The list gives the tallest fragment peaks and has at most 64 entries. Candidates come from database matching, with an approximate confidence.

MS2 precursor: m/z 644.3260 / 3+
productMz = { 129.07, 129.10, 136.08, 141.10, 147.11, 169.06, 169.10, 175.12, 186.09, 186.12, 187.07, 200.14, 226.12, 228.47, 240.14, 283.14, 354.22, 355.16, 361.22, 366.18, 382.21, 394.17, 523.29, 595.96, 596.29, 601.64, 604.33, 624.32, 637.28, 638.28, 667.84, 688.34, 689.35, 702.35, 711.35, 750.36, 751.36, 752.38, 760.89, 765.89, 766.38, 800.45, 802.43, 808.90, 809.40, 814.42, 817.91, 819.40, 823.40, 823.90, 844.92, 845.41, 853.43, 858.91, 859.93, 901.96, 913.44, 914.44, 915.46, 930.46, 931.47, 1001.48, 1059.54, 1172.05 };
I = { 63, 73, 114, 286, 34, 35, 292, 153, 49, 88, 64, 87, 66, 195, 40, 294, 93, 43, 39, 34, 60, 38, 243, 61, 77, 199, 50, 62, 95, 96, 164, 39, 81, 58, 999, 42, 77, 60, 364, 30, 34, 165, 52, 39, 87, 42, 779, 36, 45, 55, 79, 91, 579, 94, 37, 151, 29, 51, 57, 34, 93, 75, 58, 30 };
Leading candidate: GAPANVSSSDLTGRQEVSR
Confidence: 0.99
Mods: none | Theoretical neutral mass: 1929.9504 Da | Precursor error: +3.0 ppm | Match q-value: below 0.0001 | Source protein: Casein kinase I isoform epsilon (CSNK1E, P49674) | Protein positions: 383-401 | Taxon: Homo sapiens | Precursor neutral mass: 1929.956 Da
Fragment ions:
711.35 → y13^2
817.91 → y15^2
853.43 → y16^2
760.89 → y14^2
283.14 → internal PAN
169.10 → internal AP
141.10 → internal AP-CO
523.29 → y9^2
601.64 → y17^3
667.84 → y12^2
175.12 → y1
901.96 → y17^2
845.41 → y16-NH3^2 isotope
809.40 → y15-NH3^2
844.92 → y16-NH3^2
226.12 → b3
129.07 → b2
624.32 → y11^2
382.21 → internal PANV
752.38 → y14-NH3^2
702.35 → y13-H2O^2
915.46 → y8-NH3
186.09 → internal AN
814.42 → y7-NH3
240.14 → internal APA
808.90 → y15-H2O^2
361.22 → y3
394.17 → b5-NH3

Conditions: Sample from Homo sapiens. The sample: strain: HEK-293T; material: nuclear extract; extract: mNeonGreen-Trap immunoprecipitation. Peptides were generated by digestion with trypsin. Spectra were acquired by HCD fragmentation; the instrument was Orbitrap Exploris 480.